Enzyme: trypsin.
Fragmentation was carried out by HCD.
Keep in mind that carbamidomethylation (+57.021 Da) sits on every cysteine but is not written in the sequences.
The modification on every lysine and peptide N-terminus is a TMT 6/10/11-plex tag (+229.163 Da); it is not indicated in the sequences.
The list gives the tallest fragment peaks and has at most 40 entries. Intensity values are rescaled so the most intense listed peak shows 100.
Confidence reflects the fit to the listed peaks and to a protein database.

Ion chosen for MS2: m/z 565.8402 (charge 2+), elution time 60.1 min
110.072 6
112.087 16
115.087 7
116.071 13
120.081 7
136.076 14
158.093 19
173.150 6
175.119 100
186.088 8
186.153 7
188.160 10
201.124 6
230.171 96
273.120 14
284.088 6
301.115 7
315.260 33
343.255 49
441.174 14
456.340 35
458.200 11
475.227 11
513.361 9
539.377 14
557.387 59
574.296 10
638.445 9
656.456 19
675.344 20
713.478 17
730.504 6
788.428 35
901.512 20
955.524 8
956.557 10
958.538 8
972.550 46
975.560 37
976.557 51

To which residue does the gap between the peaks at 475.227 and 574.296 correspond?
Peak-to-peak difference 99.069; matches valine (V), residue mass 99.068.

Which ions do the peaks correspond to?
y1 +R 175.119, y4 +GQD 475.227, y5 +V 574.296, y6 +T 675.344, y7 +L 788.428, b1 +L 343.255, b2 +L 456.340, b3 +T 557.387, b4 +V 656.456, b5 +G 713.478, b7 +QD 956.557, y1-NH3 158.093, y2-NH3 273.120, y4-NH3 458.200, b3-H2O 539.377, b4-H2O 638.445, a1 315.260, internal-GQ 186.088, internal-TV 201.124, internal-GQD 301.115, Imm-R-NH3 112.087, cleaved tag 230.171

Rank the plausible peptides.
LLTVGQDR
Probability: 0.99

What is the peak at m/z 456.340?
The peak at m/z 456.340 is the ion b2, which here means the first 2 residues (LL), charge 1+.